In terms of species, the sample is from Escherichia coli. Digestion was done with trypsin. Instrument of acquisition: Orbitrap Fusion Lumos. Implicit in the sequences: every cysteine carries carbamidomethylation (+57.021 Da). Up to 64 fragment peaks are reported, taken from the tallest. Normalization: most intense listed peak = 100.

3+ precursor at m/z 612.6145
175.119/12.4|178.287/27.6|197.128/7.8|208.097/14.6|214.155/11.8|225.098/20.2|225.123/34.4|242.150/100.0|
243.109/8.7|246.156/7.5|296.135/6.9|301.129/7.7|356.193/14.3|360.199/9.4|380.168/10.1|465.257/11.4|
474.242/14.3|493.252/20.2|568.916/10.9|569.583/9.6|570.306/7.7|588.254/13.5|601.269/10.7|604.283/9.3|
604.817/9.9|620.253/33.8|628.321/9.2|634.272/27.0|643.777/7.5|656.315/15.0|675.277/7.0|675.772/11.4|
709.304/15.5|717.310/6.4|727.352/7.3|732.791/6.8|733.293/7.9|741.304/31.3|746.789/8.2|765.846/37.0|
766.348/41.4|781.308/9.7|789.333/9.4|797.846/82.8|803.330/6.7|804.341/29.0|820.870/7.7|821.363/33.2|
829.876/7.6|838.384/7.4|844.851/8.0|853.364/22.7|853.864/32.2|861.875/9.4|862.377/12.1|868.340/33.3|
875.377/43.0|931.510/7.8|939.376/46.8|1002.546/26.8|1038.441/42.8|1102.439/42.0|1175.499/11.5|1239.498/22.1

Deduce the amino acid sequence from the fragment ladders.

Precursor: m/z 612.6145; charge: 3+; neutral mass: 1834.822 Da.

Take water plus a proton (19.018) as the start and read the y series from the C-terminus:
y1 175.119: +156.101 = R
y2 246.156: +71.037 = A
y3 360.199: +114.043 = N
y4 474.242: +114.043 = N
y5 634.272: +160.030 = C(+57.02)
y6 781.308: +147.036 = M(+15.99)
y7 868.340: +87.032 = S
y8 939.376: +71.036 = A
y9 1102.439: +163.063 = Y
y10 1239.498: +137.059 = H
From the last y ion to the whole peptide (MH+): 596.33 = an unresolved gap

Combined: [596.33 Da]HYASM[Oxidation]CNNAR. These steps give only the mass of each gap.

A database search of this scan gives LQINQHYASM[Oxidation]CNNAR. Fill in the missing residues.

596.33: LQINQ, 596.328 by calculation
The peptide's calculated mass is 1834.820 Da.

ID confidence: very high
Identified fragments: 175.119 (y1), 214.155 (a2), 225.123 (b2-NH3), 242.150 (b2), 243.109 (internal NQ), 246.156 (y2), 301.129 (internal HY), 356.193 (internal QIN), 360.199 (y3), 380.168 (internal NQH), 474.242 (y4), 493.252 (internal INQH), 588.254 (y10-CH4SO²⁺), 620.253 (y10²⁺), 634.272 (y5), 675.277 (y11-H2O²⁺), 675.772 (y11-NH3²⁺), 709.304 (y12-CH4SO²⁺), 717.310 (y6-CH4SO), 732.791 (y12-NH3²⁺), 733.293 (y12-NH3²⁺ iso1), 741.304 (y12²⁺), 765.846 (y13-CH4SO²⁺), 766.348 (y13-CH4SO²⁺ iso1), 781.308 (y6), 789.333 (y13-NH3²⁺), 797.846 (y13²⁺), 804.341 (y7-CH4SO), 829.876 (y14-CH4SO²⁺), 853.364 (y14-NH3²⁺), 853.864 (y14-NH3²⁺ iso1), 861.875 (y14²⁺), 862.377 (y14²⁺ iso1), 868.340 (y7), 875.377 (y8-CH4SO), 939.376 (y8), 1038.441 (y9-CH4SO), 1102.439 (y9), 1175.499 (y10-CH4SO), 1239.498 (y10)